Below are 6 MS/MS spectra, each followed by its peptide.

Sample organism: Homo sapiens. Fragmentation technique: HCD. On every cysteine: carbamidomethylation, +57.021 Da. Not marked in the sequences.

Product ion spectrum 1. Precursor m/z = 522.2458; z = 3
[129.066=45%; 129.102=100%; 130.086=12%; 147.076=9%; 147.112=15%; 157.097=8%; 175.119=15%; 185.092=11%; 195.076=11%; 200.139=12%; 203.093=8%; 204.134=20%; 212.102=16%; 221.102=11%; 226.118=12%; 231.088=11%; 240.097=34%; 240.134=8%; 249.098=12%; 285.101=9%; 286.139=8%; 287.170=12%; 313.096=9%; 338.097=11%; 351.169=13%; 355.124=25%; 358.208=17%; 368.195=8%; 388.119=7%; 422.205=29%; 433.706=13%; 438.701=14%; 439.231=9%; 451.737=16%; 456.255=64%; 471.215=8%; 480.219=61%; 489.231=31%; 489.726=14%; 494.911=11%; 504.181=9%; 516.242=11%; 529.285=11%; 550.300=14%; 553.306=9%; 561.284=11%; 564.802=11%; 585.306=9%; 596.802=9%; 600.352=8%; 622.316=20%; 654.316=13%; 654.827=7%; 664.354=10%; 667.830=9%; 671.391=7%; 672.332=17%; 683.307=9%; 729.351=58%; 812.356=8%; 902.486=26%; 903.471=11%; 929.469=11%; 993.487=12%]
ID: EQDAKEEANKAM[Oxidation]GK - firm
Modified residues: oxidation on M12
Chemical formula: C62H105N19O26S
Theoretical neutral mass: 1563.7199 Da
Protein's organism: Homo sapiens
Order not shown by the fragments: E1-Q2, K5-E7, A8-N9
Peaks accounted for: y1-18 = 129.102 | y1-17 = 130.086 | y1 = 147.112 | y4-17^2 = 203.093 | y2 = 204.134 | b2-18 = 240.097 | y3-64 = 287.170 | y3 = 351.169 | b3-18 = 355.124 | y4-64 = 358.208 | y7^2 = 368.195 | y4 = 422.205 | precursor-18^3 = 516.242 | y10-64^2 = 529.285 | y5 = 550.300 | y10^2 = 561.284 | y11-64^2 = 564.802 | y11^2 = 596.802 | y12-64^2 = 622.316 | y12^2 = 654.316 | y9-64 = 929.469

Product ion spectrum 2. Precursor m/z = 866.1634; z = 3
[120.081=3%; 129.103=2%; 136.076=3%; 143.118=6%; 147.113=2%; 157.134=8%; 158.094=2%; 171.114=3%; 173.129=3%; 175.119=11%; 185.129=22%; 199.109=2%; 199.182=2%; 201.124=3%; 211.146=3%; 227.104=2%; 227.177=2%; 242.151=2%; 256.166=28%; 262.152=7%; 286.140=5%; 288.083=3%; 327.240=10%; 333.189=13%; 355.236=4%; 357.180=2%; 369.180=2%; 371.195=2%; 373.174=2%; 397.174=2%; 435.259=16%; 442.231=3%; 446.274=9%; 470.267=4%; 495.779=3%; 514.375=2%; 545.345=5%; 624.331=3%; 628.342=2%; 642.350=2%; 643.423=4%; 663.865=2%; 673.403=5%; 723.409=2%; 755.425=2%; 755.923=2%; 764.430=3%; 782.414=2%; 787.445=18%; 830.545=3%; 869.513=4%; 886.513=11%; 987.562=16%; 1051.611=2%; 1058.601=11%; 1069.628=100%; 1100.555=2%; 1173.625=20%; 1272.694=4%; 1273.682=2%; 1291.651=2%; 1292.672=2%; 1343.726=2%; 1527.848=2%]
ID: [Acetyl]-KEQTKGKVKLAAVDATVNQVLASR - good
Modified residues: acetylation on the N-terminus
Chemical formula: C112H198N34O36
Theoretical neutral mass: 2595.4708 Da
Protein's organism: Homo sapiens
Order not shown by the fragments: E2-K9, L10-A11
Peaks accounted for: a1 = 143.118 | int LA-28 = 157.134 | y1-17 = 158.094 | b1 = 171.114 | int TV-28 = 173.129 | y1 = 175.119 | int LA = 185.129 | int TV = 201.124 | int AAV = 242.151 | int LAA = 256.166 | y2 = 262.152 | int AVD = 286.140 | y3 = 333.189 | int LAAV = 355.236 | int AAVD = 357.180 | y4 = 446.274 | y5 = 545.345 | y12-17^2 = 628.342 | y6 = 673.403 | y15-18^2 = 755.425 | y15-17^2 = 755.923 | y15^2 = 764.430 | y7 = 787.445 | y8 = 886.513 | y9 = 987.562 | y10 = 1058.601 | y11 = 1173.625 | y12 = 1272.694 | y13 = 1343.726 | y15 = 1527.848

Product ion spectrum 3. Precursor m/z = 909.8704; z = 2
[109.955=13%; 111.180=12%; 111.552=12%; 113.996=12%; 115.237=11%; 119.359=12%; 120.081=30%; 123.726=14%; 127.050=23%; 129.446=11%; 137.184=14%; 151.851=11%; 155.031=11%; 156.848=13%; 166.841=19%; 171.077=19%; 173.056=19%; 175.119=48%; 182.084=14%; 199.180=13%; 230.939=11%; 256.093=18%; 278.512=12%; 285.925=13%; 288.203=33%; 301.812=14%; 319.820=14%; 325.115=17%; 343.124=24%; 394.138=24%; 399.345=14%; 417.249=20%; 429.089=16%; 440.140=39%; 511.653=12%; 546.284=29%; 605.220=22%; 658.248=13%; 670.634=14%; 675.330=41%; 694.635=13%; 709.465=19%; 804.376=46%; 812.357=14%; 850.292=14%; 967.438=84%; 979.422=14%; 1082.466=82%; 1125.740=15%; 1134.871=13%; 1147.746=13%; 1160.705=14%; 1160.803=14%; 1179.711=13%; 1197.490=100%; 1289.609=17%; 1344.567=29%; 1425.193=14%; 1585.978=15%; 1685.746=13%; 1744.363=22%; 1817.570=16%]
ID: GDTSNFDDYEEEEIR - firm
Modified residues: none
Chemical formula: C75H107N19O34
Theoretical neutral mass: 1817.7228 Da
Protein's organism: Homo sapiens
Order not shown by the fragments: G1-D2, T3-N5
Peaks accounted for: Imm-F = 120.081 | b2 = 173.056 | y1 = 175.119 | b3-18 = 256.093 | y2 = 288.203 | b4-18 = 343.124 | y3 = 417.249 | y4 = 546.284 | b6-17 = 605.220 | y5 = 675.330 | y6 = 804.376 | y7 = 967.438 | y8 = 1082.466 | y9 = 1197.490 | y10 = 1344.567

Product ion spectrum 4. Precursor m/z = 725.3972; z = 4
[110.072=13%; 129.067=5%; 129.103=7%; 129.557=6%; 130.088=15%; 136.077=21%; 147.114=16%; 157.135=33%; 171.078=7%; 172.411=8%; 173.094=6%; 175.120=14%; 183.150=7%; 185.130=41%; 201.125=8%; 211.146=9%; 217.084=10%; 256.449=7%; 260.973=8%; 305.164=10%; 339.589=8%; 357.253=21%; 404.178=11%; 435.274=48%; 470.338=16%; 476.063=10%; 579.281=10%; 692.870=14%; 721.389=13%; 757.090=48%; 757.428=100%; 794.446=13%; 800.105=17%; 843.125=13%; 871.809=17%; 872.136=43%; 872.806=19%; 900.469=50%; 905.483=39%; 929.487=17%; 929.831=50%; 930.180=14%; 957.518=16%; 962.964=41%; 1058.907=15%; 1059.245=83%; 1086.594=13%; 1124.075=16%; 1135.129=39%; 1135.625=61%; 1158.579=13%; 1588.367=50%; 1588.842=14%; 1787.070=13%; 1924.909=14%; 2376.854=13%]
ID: IATSEQPIAALHRDEWLRPEDLPIK - good
Modified residues: none
Chemical formula: C130H208N36O39
Theoretical neutral mass: 2897.5399 Da
Protein's organism: Homo sapiens
Order not shown by the fragments: I1-A2, S4-Q6, I8-D21, P23-I24
Peaks accounted for: Imm-H = 110.072 | y1-18 = 129.103 | y1-17 = 130.088 | y1 = 147.114 | a2 = 157.135 | b2 = 185.130 | y3 = 357.253 | y4 = 470.338 | y19^3 = 757.090 | y19^3 isotope = 757.428 | y7-17 = 794.446 | y22^3 = 871.809 | y22^3 isotope = 872.136 | y23^3 = 905.483 | b17-18^2 = 957.518 | y18^2 = 1086.594 | y19^2 = 1135.129 | y19^2 isotope = 1135.625

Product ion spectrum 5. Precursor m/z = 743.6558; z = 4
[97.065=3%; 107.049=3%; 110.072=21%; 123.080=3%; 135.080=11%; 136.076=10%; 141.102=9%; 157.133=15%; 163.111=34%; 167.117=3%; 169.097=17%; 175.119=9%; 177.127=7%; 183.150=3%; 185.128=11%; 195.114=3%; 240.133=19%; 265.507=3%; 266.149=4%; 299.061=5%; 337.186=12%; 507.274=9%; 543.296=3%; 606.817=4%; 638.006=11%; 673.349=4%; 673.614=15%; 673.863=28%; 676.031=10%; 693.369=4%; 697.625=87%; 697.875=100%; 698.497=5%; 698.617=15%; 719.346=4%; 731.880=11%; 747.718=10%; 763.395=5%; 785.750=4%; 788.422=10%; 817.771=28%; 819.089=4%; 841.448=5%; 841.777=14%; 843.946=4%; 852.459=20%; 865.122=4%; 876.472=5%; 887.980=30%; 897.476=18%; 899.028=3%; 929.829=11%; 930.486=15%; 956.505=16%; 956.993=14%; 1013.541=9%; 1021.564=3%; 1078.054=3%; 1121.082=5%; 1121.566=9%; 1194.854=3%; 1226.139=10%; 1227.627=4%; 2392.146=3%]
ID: ALPPAAPLSELHAQLSGVEQLLEEFRR - good
Modified residues: none
Chemical formula: C133H215N37O40
Theoretical neutral mass: 2970.5927 Da
Protein's organism: Homo sapiens
Order not shown by the fragments: A1-L2, P7-L8, S9-L11, S16-R26
Peaks accounted for: Imm-H = 110.072 | a2 = 157.133 | b2-18 = 167.117 | y1 = 175.119 | b2 = 185.128 | int PAA = 240.133 | int PPA = 266.149 | int PPAA = 337.186 | y16^3 = 638.006 | y25^4 = 697.625 | y25^4 isotope = 697.875 | y5-17 = 719.346 | y12^2 = 731.880 | y19^3 = 747.718 | y13^2 = 788.422 | y21^3 = 817.771 | y22^3 = 841.448 | y22^3 isotope = 841.777 | y14-17^2 = 843.946 | y14^2 = 852.459 | y23^3 = 865.122 | y15^2 = 887.980 | y24^3 = 897.476 | y25^3 = 929.829 | y16^2 = 956.505 | y19^2 = 1121.082 | y21^2 = 1226.139

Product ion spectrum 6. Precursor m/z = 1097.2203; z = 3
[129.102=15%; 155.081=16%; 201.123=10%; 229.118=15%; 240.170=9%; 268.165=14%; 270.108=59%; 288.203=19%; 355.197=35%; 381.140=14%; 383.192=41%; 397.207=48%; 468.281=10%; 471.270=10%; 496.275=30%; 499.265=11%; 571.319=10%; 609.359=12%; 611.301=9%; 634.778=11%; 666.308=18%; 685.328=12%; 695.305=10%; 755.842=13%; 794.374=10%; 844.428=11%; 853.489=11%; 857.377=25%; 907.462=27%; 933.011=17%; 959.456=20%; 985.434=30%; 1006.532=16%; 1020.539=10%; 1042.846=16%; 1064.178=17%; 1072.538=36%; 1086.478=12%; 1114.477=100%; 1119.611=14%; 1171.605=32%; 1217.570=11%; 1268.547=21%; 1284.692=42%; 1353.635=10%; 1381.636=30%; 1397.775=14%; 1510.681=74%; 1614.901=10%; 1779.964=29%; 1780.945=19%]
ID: ITFHGEGDQEPGLEPGDIIIVLDQKDHAVF - good
Modified residues: none
Chemical formula: C148H225N37O48
Theoretical neutral mass: 3288.6303 Da
Protein's organism: Homo sapiens
Order not shown by the fragments: I1-H4, G5-E6, G7-D8, P11-G12, P15-I18, Q24-F30
Peaks accounted for: int PG = 155.081 | int DI-28 = 201.123 | int DI = 229.118 | int PGL = 268.165 | int PGD = 270.108 | int PGDI = 383.192 | int EPGL = 397.207 | a4 = 471.270 | int PGDII = 496.275 | b4 = 499.265 | int PGDIII = 609.359 | b12^2 = 634.778 | b6 = 685.328 | b14^2 = 755.842 | y7 = 844.428 | b8 = 857.377 | y8 = 959.456 | b9 = 985.434 | y9 = 1072.538 | a10 = 1086.478 | b10 = 1114.477 | y10 = 1171.605 | b12 = 1268.547 | y11 = 1284.692 | a13 = 1353.635 | b13 = 1381.636 | y12 = 1397.775 | b14 = 1510.681 | y16 = 1779.964